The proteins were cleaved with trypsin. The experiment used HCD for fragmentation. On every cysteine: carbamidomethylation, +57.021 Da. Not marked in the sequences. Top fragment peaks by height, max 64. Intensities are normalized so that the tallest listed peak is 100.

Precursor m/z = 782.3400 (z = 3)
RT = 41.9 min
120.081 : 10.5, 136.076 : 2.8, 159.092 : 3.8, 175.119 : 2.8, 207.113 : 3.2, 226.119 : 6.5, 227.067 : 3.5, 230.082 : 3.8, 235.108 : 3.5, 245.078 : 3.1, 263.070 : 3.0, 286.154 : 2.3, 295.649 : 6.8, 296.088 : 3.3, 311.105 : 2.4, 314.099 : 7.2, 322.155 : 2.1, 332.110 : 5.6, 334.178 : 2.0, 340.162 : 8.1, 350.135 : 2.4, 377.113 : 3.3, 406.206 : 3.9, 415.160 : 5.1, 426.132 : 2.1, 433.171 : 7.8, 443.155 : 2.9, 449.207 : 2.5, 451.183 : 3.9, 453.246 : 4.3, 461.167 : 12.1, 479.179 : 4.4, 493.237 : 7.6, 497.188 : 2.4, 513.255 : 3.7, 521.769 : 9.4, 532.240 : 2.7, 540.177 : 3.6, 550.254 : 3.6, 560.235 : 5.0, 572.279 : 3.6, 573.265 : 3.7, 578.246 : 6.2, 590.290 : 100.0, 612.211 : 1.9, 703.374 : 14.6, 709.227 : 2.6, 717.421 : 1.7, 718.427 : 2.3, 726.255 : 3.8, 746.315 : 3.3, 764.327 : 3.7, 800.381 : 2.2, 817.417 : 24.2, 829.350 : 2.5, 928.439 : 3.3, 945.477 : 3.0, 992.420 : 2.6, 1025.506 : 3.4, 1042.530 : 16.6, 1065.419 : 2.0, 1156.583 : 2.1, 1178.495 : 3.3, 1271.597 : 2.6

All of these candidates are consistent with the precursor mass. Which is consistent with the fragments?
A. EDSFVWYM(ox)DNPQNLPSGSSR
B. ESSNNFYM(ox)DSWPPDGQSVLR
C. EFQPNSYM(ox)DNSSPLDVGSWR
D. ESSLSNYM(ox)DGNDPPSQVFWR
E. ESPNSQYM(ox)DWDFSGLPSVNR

A fits best. Count the b and y ions that match: 16 for A, 1 for B, 1 for C, 1 for D and 1 for E.

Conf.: almost certain
Fragment assignments: 175.119 -> y1, 406.206 -> y4, 493.237 -> y5, 590.290 -> y6, 295.649 -> y6++, 703.374 -> y7, 817.417 -> y8, 945.477 -> y9, 1042.530 -> y10, 521.769 -> y10++, 1271.597 -> y12, 245.078 -> b2, 332.110 -> b3, 479.179 -> b4, 578.246 -> b5, 764.327 -> b6, 572.279 -> y6-H2O, 573.265 -> y6-NH3, 1025.506 -> y10-NH3, 513.255 -> y10-NH3++, 227.067 -> b2-H2O, 314.099 -> b3-H2O, 461.167 -> b4-H2O, 560.235 -> b5-H2O, 746.315 -> b6-H2O, 451.183 -> a4, 550.254 -> a5, 207.113 -> SF-CO internal, 226.119 -> PQ internal, 235.108 -> SF internal, 263.070 -> M(ox)D internal, 286.154 -> VW internal, 311.105 -> YM(ox) internal, 334.178 -> SFV internal, 340.162 -> NPQ internal, 350.135 -> DSF internal, 377.113 -> M(ox)DN internal, 426.132 -> YM(ox)D internal, 449.207 -> DSFV internal, 453.246 -> PQNL internal, 497.188 -> WYM(ox) internal, 540.177 -> YM(ox)DN internal, 612.211 -> WYM(ox)D internal, 120.081 -> immonium F, 136.076 -> immonium Y, 159.092 -> immonium W